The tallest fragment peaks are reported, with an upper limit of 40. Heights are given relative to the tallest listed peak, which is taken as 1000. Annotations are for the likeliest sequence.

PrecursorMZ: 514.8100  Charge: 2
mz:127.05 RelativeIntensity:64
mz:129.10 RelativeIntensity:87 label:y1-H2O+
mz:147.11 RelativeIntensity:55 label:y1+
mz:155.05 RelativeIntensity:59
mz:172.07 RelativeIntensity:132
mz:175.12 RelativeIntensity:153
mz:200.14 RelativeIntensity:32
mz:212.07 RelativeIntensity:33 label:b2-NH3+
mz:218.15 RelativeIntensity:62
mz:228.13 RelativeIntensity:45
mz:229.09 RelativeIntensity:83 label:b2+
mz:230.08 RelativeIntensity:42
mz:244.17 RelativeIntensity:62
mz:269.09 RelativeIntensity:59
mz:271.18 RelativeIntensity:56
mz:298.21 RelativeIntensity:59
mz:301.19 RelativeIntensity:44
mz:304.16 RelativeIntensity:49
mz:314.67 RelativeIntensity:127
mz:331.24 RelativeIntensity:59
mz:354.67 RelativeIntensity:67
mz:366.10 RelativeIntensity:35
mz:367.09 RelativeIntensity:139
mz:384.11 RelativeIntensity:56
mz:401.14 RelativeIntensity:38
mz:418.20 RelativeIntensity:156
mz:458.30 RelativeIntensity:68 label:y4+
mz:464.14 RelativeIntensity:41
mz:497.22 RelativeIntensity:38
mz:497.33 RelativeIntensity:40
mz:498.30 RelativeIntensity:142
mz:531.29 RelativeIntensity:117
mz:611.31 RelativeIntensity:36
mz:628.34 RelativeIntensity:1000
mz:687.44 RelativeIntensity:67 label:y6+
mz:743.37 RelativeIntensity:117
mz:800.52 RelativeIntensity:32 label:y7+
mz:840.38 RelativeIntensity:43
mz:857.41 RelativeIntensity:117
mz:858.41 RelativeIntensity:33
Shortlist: {"NNITKPTIK": "90%"}
Modifications: none
Molecular formula: C45H81N13O14
Precursor mass error: +2.8 ppm
Matched intensity: 11%
Backbone bonds with an ion: 4 of 8
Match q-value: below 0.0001
From protein: UDP-N-acetylenolpyruvoylglucosamine reductase (murB, F0RAM5)
Protein positions: 204-212
Species: Cellulophaga lytica
Residues the ladder does not order: T4-K5, P6-I8
Apparently also in the isolation window: GNNDPINER, 2+, precursor 514.74. Ions: 172.07 [b2+]; 175.12 [y1+]; 304.16 [y2+]; 401.14 [b4+]; 418.20 [y3+]; 531.29 [y4+]; 628.34 [y5+]; 743.37 [y6+]; 857.41 [y7+]

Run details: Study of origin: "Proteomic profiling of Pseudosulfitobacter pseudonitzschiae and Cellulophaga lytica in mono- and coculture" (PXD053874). The study covers Cellulophaga lytica and Pseudosulfitobacter pseudonitzschiae. Sample conditions: material: cells from agar colonies; medium: RMAR agar (1.2% agar). Enzyme used for proteolysis: trypsin. The measurements used Orbitrap Exploris 480 as the mass spectrometer and HCD for fragmentation.